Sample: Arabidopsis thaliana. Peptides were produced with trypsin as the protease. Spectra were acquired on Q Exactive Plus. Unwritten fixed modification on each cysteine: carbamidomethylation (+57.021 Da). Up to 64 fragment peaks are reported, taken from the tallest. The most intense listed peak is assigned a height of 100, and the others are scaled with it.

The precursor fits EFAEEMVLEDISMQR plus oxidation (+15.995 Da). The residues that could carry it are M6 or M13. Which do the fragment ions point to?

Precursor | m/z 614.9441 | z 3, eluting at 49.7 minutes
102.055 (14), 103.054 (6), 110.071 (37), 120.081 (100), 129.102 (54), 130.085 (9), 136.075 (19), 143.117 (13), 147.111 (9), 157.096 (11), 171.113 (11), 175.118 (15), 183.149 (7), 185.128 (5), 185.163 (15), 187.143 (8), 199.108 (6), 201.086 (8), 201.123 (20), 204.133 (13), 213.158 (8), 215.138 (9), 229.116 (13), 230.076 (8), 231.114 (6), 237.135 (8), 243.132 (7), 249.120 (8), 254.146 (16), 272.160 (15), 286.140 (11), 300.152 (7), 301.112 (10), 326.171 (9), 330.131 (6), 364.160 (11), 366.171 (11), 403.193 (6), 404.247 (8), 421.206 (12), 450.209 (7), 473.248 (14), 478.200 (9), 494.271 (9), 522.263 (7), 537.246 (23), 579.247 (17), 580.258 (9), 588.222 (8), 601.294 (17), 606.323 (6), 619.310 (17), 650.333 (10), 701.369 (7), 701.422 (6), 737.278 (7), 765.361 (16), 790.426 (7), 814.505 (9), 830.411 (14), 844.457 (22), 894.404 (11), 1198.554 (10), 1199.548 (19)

So it is M13: EFAEEMVLEDISM[Oxidation]QR. What is seen for y4 at 537.246, y6 at 765.361 and y7 at 894.404 fits M13 and does not fit M6.

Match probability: 99%
Assigned peaks:
F immonium: 120.081
y4: 537.246
y10^2: 619.310
y6: 765.361
y1: 175.118
y4-CH4SO: 473.248
a1: 102.055
y7: 894.404
y5: 650.333
b5-H2O: 588.222
a2: 249.120
y3: 450.209
b6: 737.278
internal-AEE: 330.131